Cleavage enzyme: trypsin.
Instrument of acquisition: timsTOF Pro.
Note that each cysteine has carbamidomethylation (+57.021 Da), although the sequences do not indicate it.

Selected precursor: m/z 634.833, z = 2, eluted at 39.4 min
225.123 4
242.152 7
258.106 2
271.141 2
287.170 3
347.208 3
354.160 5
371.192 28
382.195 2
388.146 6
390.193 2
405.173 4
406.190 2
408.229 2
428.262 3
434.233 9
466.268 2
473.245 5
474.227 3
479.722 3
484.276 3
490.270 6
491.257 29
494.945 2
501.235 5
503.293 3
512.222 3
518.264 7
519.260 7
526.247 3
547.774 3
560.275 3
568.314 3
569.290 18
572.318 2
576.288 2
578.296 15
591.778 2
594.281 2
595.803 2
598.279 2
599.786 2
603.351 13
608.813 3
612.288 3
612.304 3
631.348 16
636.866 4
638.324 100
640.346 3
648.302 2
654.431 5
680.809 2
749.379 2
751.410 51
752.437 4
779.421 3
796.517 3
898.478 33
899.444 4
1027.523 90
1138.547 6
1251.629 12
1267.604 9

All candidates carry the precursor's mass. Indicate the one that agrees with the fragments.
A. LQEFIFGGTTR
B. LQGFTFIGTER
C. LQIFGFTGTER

Candidate A: LQEFIFGGTTR.

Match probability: 99%
Fragment matches:
- b2-NH3, 225.12
- b2, 242.15
- b3-NH3, 354.16
- b3, 371.19
- internal-FIF, 408.23
- y4, 434.23
- y5-H2O, 473.25
- y5-NH3, 474.23
- a4, 490.27
- y5, 491.26
- b4-NH3, 501.24
- b4, 518.26
- y10-H2O²⁺, 569.29
- y10²⁺, 578.30
- a5, 603.35
- b5, 631.35
- y6, 638.32
- y7, 751.41
- y8, 898.48
- y9, 1027.52
- y10-NH3, 1138.55